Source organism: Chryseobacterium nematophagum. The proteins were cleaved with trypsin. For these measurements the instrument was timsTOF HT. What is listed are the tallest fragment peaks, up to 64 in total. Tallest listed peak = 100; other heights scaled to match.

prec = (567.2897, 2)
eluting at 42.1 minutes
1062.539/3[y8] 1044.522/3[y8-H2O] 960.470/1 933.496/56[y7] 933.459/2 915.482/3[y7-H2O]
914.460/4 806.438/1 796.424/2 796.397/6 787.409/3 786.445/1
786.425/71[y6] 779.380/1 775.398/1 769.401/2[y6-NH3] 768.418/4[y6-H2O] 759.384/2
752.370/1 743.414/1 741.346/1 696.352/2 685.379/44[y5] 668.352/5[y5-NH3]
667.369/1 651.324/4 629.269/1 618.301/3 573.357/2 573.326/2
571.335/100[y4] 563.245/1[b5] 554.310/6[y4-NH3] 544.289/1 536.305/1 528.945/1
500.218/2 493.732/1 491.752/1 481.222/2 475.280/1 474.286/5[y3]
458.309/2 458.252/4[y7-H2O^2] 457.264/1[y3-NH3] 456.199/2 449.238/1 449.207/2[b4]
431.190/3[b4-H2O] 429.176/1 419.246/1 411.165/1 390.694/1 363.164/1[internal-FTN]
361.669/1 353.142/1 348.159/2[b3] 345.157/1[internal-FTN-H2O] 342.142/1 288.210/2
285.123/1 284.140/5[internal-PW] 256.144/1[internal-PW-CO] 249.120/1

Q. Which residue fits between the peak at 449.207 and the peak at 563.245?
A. The separation is 114.038, consistent with asparagine (N) at residue mass 114.043.

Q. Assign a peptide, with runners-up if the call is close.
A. AEFTNPWIR
Match confidence: near certain
Other contenders: none

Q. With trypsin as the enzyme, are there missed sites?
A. None were missed.

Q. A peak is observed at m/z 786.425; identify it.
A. The peak at m/z 786.425 comes from y6, that is, the last 6 residues (TNPWIR), charge 1+.